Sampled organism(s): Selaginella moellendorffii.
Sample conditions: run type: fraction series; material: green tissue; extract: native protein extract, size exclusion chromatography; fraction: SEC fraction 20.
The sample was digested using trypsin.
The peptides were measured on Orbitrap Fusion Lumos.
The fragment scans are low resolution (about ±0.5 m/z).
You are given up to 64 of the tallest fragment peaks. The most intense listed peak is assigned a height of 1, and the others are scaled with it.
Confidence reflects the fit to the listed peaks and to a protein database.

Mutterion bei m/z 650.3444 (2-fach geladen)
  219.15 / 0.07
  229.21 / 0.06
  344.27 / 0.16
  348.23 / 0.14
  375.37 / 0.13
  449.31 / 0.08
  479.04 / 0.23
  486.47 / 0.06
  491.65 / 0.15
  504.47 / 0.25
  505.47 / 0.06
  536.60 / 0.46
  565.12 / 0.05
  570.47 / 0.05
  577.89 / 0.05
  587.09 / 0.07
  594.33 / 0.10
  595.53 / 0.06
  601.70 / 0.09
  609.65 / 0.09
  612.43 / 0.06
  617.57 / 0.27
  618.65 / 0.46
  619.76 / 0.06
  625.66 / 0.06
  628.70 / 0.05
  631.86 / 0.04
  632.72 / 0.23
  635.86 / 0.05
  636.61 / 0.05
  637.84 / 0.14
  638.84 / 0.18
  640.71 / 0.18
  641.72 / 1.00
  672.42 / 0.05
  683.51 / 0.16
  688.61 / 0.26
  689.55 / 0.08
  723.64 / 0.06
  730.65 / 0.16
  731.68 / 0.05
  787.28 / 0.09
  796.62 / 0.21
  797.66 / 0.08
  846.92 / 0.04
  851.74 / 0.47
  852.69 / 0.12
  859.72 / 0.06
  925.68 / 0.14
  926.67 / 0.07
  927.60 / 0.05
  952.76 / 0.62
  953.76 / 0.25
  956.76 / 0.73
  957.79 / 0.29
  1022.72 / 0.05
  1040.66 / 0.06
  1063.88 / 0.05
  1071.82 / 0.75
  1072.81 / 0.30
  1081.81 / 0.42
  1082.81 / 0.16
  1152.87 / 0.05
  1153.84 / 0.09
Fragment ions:
  375.37 y3
  504.47 y4
  617.57 y5
  730.65 y6
  859.72 y7
  956.76 y8
  479.04 y8 2+
  1071.82 y9
  536.60 y9 2+
  229.21 b2
  344.27 b3
  570.47 b5
  683.51 b6
  796.62 b7
  925.68 b8
  486.47 y4-H2O
  641.72 prec-H2O 2+
  505.47 y4 13C
  731.68 y6 13C
  797.66 b7 13C
  926.67 b8 13C
  957.79 y8 13C
  1072.81 y9 13C
Match: VEDPELLESIR (prob. 0.99)
Mods: none; Molecular formula: C56H94N14O21; Theoretical neutral mass: 1298.6718 Da; Precursor error: +1.9 ppm; Bond coverage: 7 of 10; Observed mass: 1298.674 Da; Residues the ladder does not order: V1-E2, S9-R11